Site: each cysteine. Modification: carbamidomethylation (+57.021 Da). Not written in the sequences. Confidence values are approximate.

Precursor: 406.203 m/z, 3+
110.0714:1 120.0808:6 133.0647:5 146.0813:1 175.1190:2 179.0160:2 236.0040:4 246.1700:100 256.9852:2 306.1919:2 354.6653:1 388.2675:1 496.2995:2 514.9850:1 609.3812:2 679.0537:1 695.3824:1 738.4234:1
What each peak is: 110.0714 (Imm-H), 120.0808 (Imm-F), 175.1190 (y(1)+), 496.2995 (y(4)+), 609.3812 (y(5)+), 738.4234 (y(6)+)
Sequence: FSDEELAHLR
How sure: strong, 90%
Modifications: none
Elemental formula: C53H81N15O18
Calculated mass: 1215.5884 Da
Explained intensity: 10%
Bond coverage: 4 of 9
Observed mass: 1215.587 Da
Stretches of unproven order: F1-E4, A7-L9

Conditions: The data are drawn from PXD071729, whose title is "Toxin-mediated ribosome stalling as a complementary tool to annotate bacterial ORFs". Sample organism: Mycobacterium tuberculosis H37Rv. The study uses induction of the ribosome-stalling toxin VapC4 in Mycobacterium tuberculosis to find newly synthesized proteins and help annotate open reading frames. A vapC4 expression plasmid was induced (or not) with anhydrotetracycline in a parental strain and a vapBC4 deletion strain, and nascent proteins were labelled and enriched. Digested with trypsin. Mass spectrometer: Orbitrap Eclipse.